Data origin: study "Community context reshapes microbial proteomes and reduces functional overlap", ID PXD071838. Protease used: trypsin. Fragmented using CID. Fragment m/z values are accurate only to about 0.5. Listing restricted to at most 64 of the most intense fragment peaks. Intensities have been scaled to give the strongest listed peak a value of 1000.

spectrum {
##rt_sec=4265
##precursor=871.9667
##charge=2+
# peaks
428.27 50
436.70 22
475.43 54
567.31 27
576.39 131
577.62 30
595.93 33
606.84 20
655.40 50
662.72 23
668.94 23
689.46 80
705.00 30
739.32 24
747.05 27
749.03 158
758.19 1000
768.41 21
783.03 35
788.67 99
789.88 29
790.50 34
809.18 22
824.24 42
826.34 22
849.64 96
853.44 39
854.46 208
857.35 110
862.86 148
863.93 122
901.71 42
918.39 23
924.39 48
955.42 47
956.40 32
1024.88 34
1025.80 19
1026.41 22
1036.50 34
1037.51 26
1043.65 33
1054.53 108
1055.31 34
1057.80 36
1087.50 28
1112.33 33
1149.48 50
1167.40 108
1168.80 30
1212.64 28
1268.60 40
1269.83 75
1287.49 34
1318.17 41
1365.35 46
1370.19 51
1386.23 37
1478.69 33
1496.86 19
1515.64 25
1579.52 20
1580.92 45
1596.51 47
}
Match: DLPAGSDGELVITNLTK, probability 99%
Mods: none | Theoretical neutral mass: 1741.9098 Da | Share of listed intensity explained: 54% | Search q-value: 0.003 | From protein: Phenylacetate-coenzyme A ligase (SAMN02745229_02350, A0A1M5ZK10) | Protein positions: 272-288 | Residues whose order the peaks leave open: D1-L2, P3-E9, N14-K17
Fragment ions: y(4) (475.43), y(5) (576.39), y(6) (689.46), y(15)-H2O++ (749.03), y(15)++ (758.19), y(7) (788.67), b(9)-H2O (824.24), precursor-H2O++ (862.86), y(8) (901.71), b(10) (955.42), b(10) M+1 (956.40), b(11)-H2O (1036.50), b(11)-H2O M+1 (1037.51), b(11) (1054.53), b(12)-H2O (1149.48), b(12) (1167.40), b(13) (1268.60), b(15)-NH3 (1478.69), y(15)-H2O (1496.86)